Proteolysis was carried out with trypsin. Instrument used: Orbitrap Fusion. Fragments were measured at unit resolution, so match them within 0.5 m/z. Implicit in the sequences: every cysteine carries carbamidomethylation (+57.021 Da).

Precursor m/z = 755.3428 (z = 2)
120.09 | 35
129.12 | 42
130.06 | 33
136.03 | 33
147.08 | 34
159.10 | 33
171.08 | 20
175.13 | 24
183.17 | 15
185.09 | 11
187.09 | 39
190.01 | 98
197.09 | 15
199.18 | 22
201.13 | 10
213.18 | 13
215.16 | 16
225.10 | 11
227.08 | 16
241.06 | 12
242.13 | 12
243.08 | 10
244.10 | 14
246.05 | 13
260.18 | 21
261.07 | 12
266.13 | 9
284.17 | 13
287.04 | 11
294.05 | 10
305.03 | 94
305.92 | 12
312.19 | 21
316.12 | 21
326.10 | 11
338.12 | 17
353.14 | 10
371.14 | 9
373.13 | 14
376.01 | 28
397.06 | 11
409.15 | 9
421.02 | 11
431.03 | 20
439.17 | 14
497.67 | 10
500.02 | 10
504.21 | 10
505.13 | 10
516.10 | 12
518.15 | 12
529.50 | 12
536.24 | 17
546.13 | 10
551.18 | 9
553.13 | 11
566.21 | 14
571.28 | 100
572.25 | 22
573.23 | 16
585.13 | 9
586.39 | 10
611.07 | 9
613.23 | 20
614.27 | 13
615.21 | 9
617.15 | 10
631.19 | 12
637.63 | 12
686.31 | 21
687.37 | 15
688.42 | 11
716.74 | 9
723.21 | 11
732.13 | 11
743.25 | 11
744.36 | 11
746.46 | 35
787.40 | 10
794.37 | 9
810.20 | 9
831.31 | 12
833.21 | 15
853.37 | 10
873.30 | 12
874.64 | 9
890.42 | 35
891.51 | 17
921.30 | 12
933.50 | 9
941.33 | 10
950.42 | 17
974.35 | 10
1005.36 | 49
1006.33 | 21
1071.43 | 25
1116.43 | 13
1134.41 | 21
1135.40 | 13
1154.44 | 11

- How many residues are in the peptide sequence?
  A total of 13 residues.

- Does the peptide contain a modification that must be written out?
  Yes. To report: acetylation on the N-terminus and oxidation on M1.

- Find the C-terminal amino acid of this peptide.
  K (lysine).

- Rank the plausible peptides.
    (ac)-M(ox)DAEDGFDPTLLK - almost certain

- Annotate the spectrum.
  Imm-F at 120.09 | y1+ at 147.08 | b1+ at 190.01 | y2+ at 260.18 | b2-H2O+ at 287.04 | b2+ at 305.03 | y3+ at 373.13 | b3+ at 376.01 | b4+ at 505.13 | y5+ at 571.28 | y5+ isotope at 572.25 | y6+ at 686.31 | precursor-H2O++ at 746.46 | y8+ at 890.42 | y8+ isotope at 891.51 | y9+ at 1005.36 | y9+ isotope at 1006.33 | y10-H2O+ at 1116.43 | y10+ at 1134.41 | y10+ isotope at 1135.40

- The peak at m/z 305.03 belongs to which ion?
  The peak at m/z 305.03 belongs to b2+, i.e. the first 2 residues (MD), charge 1+.

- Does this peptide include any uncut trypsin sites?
  Zero missed sites.